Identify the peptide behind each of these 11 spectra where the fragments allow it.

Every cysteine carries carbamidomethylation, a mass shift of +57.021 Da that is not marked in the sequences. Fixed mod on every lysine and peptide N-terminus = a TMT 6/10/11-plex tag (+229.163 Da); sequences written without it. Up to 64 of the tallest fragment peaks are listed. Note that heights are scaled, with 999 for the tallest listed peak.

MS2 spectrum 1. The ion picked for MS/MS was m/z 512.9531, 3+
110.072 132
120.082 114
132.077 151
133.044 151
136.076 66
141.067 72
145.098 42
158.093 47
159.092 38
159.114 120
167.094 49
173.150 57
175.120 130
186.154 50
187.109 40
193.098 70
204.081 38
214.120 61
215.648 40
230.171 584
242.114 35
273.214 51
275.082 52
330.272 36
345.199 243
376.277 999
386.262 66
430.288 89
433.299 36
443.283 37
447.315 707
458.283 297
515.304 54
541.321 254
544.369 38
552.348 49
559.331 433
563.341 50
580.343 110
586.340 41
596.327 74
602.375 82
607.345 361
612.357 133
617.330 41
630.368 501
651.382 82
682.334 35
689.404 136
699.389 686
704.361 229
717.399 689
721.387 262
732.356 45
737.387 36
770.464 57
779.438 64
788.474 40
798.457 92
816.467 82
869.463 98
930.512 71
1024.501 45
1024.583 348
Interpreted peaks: 376.277 -> y(1) +K | 447.315 -> y(2) +A | 607.345 -> y(3) +C | 721.387 -> y(4) +N | 345.199 -> b(1) +D | 458.283 -> b(2) +I | 559.331 -> b(3) +T | 630.368 -> b(4) +A | 717.399 -> b(5) +S | 816.467 -> b(6) +V | 930.512 -> b(7) +N | 215.648 -> y(2)-NH3^2 | 704.361 -> y(4)-NH3 | 541.321 -> b(3)-H2O | 612.357 -> b(4)-H2O | 699.389 -> b(5)-H2O | 798.457 -> b(6)-H2O | 430.288 -> a(2) | 602.375 -> a(4) | 689.404 -> a(5) | 788.474 -> a(6) | 159.114 -> int. SV-CO | 187.109 -> int. SV | 214.120 -> int. VN | 275.082 -> int. NC | 133.044 -> imm. C(cam) | 230.171 -> intact tag
Matches:
- DITASVNCAK	firm
PTMs: only the fixed ones | Elemental formula: C59[13C]8H115N15[15N]2O21S | Mass error: -0.6 ppm | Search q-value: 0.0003 | Source protein: Lysozyme C (LYZ, P00698) | Location: 105-114 | Taxon: Gallus gallus

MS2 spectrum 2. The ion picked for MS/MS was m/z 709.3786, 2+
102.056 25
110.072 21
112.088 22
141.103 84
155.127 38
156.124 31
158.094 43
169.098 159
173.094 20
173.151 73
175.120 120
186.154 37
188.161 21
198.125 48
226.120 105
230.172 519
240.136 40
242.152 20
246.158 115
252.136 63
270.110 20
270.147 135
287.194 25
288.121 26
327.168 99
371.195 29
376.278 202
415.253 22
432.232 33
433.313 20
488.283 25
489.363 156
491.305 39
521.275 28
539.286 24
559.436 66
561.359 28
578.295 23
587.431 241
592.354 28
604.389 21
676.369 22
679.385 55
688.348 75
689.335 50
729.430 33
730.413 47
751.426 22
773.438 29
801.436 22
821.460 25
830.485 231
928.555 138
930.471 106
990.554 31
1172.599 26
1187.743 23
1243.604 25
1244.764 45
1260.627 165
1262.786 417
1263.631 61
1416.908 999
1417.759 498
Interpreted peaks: 175.120 -> y(1) +R | 246.158 -> y(2) +A | 488.283 -> y(4) +IQ[Deamidated] | 730.413 -> y(6) +IE | 287.194 -> b(1) +G | 415.253 -> b(2) +Q | 688.348 -> b(5) +ASD | 801.436 -> b(6) +I | 930.471 -> b(7) +E | 1172.599 -> b(9) +IQ[Deamidated] | 158.094 -> y(1)-NH3 | 773.438 -> a(6) | 1417.759 -> precursor | 102.056 -> imm. E | 112.088 -> imm. R-NH3 | 230.172 -> intact tag
Matches:
- GQASDIEIQ[Deamidated]AR	fair

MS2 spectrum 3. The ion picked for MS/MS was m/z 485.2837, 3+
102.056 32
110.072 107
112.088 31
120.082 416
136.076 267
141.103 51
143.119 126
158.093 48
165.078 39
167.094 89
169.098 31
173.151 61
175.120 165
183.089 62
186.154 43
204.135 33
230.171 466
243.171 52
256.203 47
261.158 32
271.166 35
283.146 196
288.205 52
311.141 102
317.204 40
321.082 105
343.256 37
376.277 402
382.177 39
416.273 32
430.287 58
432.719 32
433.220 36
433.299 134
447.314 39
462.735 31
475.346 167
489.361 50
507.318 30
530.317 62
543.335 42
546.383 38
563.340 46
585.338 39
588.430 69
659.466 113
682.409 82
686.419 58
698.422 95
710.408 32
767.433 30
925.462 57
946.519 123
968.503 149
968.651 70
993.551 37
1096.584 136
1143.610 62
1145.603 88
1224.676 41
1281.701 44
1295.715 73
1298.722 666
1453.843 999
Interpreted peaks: 376.277 -> y(1) +K | 433.299 -> y(2) +G | 546.383 -> y(3) +L | 317.204 -> b(1) +S | 530.317 -> b(3) +NV | 416.273 -> y(2)-NH3 | 1453.843 -> precursor | 230.171 -> intact tag
Matches:
- SNVIENLGK with a sodium ion in place of a proton (+21.982 Da) (unlocalised)	tentative

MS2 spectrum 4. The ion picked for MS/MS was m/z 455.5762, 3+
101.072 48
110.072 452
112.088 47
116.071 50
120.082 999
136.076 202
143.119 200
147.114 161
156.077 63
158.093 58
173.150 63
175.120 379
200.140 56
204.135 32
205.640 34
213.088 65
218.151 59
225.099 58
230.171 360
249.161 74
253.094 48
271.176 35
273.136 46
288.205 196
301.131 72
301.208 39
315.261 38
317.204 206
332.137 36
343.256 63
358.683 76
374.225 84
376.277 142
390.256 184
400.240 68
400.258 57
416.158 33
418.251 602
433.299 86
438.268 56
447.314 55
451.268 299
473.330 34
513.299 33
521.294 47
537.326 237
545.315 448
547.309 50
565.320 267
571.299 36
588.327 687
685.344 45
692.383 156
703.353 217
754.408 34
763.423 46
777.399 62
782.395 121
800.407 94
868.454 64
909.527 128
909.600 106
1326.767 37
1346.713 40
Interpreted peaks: 175.120 -> y(1) +R | 288.205 -> y(2) +I | 451.268 -> y(3) +Y | 588.327 -> y(4) +H | 703.353 -> y(5) +N[Deamidated] | 800.407 -> y(6) +P | 317.204 -> b(1) +S | 418.251 -> b(2) +T | 565.320 -> b(3) +F | 777.399 -> b(5) +PN[Deamidated] | 158.093 -> y(1)-NH3 | 271.176 -> y(2)-NH3 | 571.299 -> y(4)-NH3 | 400.240 -> b(2)-H2O | 547.309 -> b(3)-H2O | 390.256 -> a(2) | 537.326 -> a(3) | 213.088 -> int. PN[Deamidated] | 225.099 -> int. N[Deamidated]H-CO | 253.094 -> int. N[Deamidated]H | 273.136 -> int. HY-CO | 301.131 -> int. HY | 416.158 -> int. N[Deamidated]HY | 110.072 -> imm. H | 112.088 -> imm. R-NH3 | 120.082 -> imm. F | 136.076 -> imm. Y | 230.171 -> intact tag
Matches:
- STFPN[Deamidated]HYIR	firm
PTMs: deamidation on N5 | Elemental formula: C60[13C]4H94N15[15N]O17 | Mass error: -1.4 ppm | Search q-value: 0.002

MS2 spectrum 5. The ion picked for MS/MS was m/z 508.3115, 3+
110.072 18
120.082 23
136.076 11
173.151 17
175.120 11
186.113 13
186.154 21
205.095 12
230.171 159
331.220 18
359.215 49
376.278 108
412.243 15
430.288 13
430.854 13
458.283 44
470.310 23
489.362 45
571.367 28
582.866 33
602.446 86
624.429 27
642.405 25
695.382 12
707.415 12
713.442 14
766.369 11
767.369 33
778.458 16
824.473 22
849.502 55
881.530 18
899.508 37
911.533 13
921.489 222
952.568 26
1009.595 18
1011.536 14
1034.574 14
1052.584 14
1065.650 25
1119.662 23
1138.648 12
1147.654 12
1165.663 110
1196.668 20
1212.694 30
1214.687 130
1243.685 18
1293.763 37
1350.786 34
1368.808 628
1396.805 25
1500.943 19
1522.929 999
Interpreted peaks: 376.278 -> y(1) +K | 489.362 -> y(2) +L | 602.446 -> y(3) +L | 881.530 -> y(6) +AAD[Cation:Na] | 952.568 -> y(7) +A | 1065.650 -> y(8) +I | 582.866 -> y(9)^2 +V | 359.215 -> b(1) +E | 458.283 -> b(2) +V | 571.367 -> b(3) +I | 642.405 -> b(4) +A | 713.442 -> b(5) +A | 921.489 -> b(7) +AD[Cation:Na] | 1034.574 -> b(8) +L | 1147.654 -> b(9) +L | 331.220 -> a(1) | 430.288 -> a(2) | 1119.662 -> a(9) | 1522.929 -> precursor | 230.171 -> intact tag
Matches:
- EVIAAADLLK with a sodium ion in place of a proton (+21.982 Da) (unlocalised)	good
Source protein: Pyruvate dehydrogenase E1 component (pdhA, Q59097) | Location: 745-754 | Taxon: Cupriavidus necator

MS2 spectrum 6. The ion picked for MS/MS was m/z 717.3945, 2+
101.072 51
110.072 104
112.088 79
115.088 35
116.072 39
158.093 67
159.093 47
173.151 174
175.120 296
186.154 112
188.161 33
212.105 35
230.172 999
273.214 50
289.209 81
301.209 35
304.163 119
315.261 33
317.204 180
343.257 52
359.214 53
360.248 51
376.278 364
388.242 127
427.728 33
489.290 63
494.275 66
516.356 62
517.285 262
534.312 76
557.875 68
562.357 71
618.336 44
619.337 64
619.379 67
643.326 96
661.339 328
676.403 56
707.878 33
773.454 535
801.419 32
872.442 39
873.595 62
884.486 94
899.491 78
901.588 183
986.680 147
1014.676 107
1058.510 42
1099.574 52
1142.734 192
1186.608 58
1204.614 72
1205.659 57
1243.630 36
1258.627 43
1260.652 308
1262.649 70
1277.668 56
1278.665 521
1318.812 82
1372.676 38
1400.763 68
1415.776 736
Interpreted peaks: -
Matches: no reliable match

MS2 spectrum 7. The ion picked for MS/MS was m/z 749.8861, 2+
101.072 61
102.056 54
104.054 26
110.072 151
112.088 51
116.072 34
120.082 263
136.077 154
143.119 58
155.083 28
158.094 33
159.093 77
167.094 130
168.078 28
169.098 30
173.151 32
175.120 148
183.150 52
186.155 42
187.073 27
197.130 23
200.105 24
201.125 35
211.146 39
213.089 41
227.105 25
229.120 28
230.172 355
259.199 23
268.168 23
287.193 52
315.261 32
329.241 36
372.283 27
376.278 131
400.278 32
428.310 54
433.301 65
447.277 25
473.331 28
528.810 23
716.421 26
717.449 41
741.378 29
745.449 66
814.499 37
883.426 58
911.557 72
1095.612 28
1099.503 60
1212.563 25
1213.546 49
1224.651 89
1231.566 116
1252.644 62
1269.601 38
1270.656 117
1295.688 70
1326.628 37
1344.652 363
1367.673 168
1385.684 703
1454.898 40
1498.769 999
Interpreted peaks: 883.426 -> y(8) | 1099.503 -> y(10) +SE | 287.193 -> b(1) +G | 400.278 -> b(2) +I | 1252.644 -> b(10) | 1367.673 -> b(11) +D | 229.120 -> y(2)-H2O | 259.199 -> a(1) | 372.283 -> a(2) | 1224.651 -> a(10) | 741.378 -> precursor-NH3^2 | 1498.769 -> precursor | 102.056 -> imm. E | 104.054 -> imm. M | 230.172 -> intact tag
Matches:
- GISEMLLGAEDL plus a sodium ion in place of a proton (+21.982 Da), site not determined	speculative

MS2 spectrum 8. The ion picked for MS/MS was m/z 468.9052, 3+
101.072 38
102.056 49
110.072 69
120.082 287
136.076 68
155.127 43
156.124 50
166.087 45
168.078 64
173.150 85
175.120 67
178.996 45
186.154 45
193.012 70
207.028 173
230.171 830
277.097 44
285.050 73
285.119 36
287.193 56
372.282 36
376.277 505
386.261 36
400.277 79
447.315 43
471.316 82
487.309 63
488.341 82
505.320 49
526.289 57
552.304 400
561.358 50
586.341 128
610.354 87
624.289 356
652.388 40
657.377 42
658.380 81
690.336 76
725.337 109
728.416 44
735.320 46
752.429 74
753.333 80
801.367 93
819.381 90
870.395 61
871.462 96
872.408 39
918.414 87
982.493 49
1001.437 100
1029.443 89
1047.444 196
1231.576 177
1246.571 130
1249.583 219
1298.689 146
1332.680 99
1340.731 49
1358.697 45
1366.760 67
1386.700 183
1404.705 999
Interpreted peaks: 376.277 -> y(1) +K | 505.320 -> y(2) +E | 652.388 -> y(3) +F | 819.381 -> y(4) +E[Cation:Ca] | 287.193 -> b(1) +G | 400.277 -> b(2) +L | 471.316 -> b(3) +A | 586.341 -> b(4) +D | 753.333 -> b(5) +E[Cation:Ca] | 1029.443 -> b(7) +FE | 487.309 -> y(2)-H2O | 801.367 -> y(4)-H2O | 735.320 -> b(5)-H2O | 372.282 -> a(2) | 725.337 -> a(5) | 1404.705 -> precursor | 102.056 -> imm. E | 120.082 -> imm. F | 230.171 -> intact tag
Matches:
- GLADEFEK with a calcium ion in place of two protons (+37.947 Da); the site is not settled	good

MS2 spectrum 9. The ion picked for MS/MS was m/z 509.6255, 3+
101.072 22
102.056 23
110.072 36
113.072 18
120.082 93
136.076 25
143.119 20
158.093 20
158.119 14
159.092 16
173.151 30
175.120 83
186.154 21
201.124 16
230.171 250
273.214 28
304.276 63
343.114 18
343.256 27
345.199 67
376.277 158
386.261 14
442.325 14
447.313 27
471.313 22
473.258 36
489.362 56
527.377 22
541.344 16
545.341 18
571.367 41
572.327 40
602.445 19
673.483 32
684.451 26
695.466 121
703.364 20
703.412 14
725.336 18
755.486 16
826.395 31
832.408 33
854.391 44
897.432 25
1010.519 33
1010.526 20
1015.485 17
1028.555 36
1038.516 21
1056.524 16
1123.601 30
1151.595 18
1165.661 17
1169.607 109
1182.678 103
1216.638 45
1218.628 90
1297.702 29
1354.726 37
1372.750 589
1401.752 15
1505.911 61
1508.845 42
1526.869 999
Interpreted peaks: 376.277 -> y(1) +K | 489.362 -> y(2) +L | 602.445 -> y(3) +L | 673.483 -> y(4) +A | 1182.678 -> y(8) | 345.199 -> b(1) +D | 473.258 -> b(2) +Q | 572.327 -> b(3) +V | 703.364 -> b(4) +M | 854.391 -> b(5) +E[Cation:Na] | 1038.516 -> b(7) +AL | 1151.595 -> b(8) +L | 1165.661 -> y(8)-NH3 | 826.395 -> a(5) | 1010.519 -> a(7) | 1123.601 -> a(8) | 1526.869 -> precursor | 101.072 -> imm. Q | 230.171 -> intact tag
Matches:
- DQVMEALLK plus a sodium ion in place of a proton (+21.982 Da), site not determined	good
Source protein: Trigger factor (tig, Q0KBK5) | Location: 300-308 | Taxon: Cupriavidus necator

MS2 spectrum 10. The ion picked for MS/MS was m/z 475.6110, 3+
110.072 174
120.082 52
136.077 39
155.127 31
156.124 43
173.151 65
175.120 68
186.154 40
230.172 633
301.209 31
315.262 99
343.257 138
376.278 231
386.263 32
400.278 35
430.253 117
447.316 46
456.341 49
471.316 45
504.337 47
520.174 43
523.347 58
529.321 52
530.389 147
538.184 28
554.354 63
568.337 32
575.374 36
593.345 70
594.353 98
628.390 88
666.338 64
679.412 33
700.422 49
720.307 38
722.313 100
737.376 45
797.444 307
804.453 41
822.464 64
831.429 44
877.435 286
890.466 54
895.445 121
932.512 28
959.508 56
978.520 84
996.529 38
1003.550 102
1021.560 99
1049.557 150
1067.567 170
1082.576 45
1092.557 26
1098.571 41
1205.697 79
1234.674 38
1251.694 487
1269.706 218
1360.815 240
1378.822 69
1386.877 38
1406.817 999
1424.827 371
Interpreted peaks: 376.278 -> y(1) +K | 447.316 -> y(2) +A | 504.337 -> y(3) +G | 575.374 -> y(4) +A | 1082.576 -> y(9) | 343.257 -> b(1) +I | 456.341 -> b(2) +I | 666.338 -> b(4) +GD[Cation:Ca] | 737.376 -> b(5) +A | 978.520 -> b(8) +IAG | 1049.557 -> b(9) +A | 895.445 -> y(7)-NH3 | 315.262 -> a(1) | 1021.560 -> a(9) | 1424.827 -> precursor | 230.172 -> intact tag
Matches:
- IIGDAIAGAK plus a calcium ion in place of two protons (+37.947 Da), site not determined	good
Source protein: ABC-type transporter, periplasmic component: HAAT family (livK1, Q0K8G3) | Location: 311-320 | Taxon: Cupriavidus necator

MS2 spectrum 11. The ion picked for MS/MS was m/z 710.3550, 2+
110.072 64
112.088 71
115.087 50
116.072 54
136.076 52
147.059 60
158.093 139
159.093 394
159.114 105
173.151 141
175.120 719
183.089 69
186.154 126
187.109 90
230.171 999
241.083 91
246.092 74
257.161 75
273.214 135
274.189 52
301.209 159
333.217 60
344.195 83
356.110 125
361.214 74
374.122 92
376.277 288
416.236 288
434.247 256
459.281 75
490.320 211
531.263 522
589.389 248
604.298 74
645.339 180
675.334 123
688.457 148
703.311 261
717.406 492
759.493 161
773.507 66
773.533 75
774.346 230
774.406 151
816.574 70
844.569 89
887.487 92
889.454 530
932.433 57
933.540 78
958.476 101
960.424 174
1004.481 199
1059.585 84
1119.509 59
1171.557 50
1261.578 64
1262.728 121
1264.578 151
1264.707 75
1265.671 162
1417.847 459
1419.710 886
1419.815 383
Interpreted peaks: 175.120 -> y(1) +R | 274.189 -> y(2) +V | 717.406 -> y(6) | 889.454 -> y(8) +GD | 1004.481 -> y(9) +N[Deamidated] | 1119.509 -> y(10) +D | 301.209 -> b(1) +A | 416.236 -> b(2) +D | 531.263 -> b(3) +N[Deamidated] | 703.311 -> b(5) +GD | 774.346 -> b(6) +A | 960.424 -> b(7) +W | 158.093 -> y(1)-NH3 | 257.161 -> y(2)-NH3 | 344.195 -> y(3)-NH3 | 273.214 -> a(1) | 932.433 -> a(7) | 1419.710 -> precursor | 112.088 -> imm. R-NH3 | 159.093 -> imm. W | 230.171 -> intact tag
Matches:
- ADN[Deamidated]GDAWVSVR	firm
PTMs: deamidation on N3 | Elemental formula: C58[13C]4H95N16[15N]O21 | Mass error: -2.7 ppm | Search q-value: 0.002 | Source protein: Chaperone protein DnaK (dnaK, Q0K757) | Location: 96-106 | Taxon: Cupriavidus necator

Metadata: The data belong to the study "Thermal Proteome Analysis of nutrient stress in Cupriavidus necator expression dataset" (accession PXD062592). The biological material was derived from Cupriavidus necator H16. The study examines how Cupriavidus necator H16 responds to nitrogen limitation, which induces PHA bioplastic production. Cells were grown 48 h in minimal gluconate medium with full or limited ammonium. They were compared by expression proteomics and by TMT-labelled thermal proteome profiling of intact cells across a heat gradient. Proteolysis: trypsin. For these measurements the instrument was Q Exactive. Charge deconvolution was applied to those fragments whose charge was readable.